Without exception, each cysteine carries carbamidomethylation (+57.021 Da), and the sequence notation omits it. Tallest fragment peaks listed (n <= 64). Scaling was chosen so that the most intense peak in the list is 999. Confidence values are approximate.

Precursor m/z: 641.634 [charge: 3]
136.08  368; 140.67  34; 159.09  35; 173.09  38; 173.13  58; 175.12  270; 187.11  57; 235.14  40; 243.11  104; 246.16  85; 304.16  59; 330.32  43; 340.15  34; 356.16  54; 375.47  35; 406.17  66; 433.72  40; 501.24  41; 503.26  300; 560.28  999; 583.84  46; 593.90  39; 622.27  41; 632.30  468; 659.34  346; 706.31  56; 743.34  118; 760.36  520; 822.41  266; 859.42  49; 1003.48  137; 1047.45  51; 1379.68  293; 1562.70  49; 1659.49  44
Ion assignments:
m/z 175.12: y1
m/z 304.16: y2
m/z 503.26: y4
m/z 632.30: y5
m/z 760.36: y6
m/z 859.42: y7
m/z 1003.48: y9
m/z 243.11: b2
m/z 406.17: b3
m/z 187.11: internal VS
m/z 136.08: immonium Y
Leading candidate: NQYQVSEAGSVQEAQER, 99%
Theoretical neutral mass: 1921.8766 Da
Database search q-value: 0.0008
Measured neutral mass: 1921.880 Da
Order taken from the database: N1-Q2, Q4-A8, G9-S10, A14-Q15

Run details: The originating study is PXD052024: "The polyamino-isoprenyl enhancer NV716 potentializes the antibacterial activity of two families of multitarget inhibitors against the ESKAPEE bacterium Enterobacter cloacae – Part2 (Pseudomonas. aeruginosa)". Species sampled: Pseudomonas aeruginosa BWHPSA046. The digest was prepared with trypsin. The spectra were recorded on Q Exactive Plus. These are deconvoluted peaks, so an ion of higher charge, the precursor included, can appear at its 1+ m/z.